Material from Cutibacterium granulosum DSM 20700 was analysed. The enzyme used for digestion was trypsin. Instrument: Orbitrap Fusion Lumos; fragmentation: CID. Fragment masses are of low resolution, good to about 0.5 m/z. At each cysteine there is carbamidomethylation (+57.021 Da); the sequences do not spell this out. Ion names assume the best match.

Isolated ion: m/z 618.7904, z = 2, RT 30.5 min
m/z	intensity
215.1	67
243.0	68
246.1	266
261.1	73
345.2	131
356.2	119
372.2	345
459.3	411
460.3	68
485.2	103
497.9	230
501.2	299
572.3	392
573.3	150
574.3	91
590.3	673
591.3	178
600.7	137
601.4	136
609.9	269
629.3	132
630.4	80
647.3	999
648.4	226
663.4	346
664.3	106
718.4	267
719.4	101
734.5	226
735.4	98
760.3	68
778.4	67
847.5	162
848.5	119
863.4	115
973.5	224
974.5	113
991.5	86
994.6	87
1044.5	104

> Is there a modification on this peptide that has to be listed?
Yes (oxidation on M3).

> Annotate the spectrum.
y2 +AR: 246.1
y3 +V: 345.2
y4 +N: 459.3
y5 +M: 590.3
y6 +G: 647.3
y7 +A: 718.4
y8 +E: 847.5
y9 +M(+15.99): 994.6
y9²⁺: 497.9
b2 +EL: 243.0
b7: 778.4
b9 +NV: 991.5
b3-H2O: 372.2
b4-H2O: 501.2
b5-H2O: 572.3
b6-H2O: 629.3
b7-H2O: 760.3
b10-H2O: 1044.5
a2: 215.1
precursor-H2O²⁺: 609.9
y4 M+1: 460.3
y5 M+1: 591.3
y6 M+1: 648.4
y7 M+1: 719.4

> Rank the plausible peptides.
ELM(+15.99)EAGMNVAR
How sure: 99%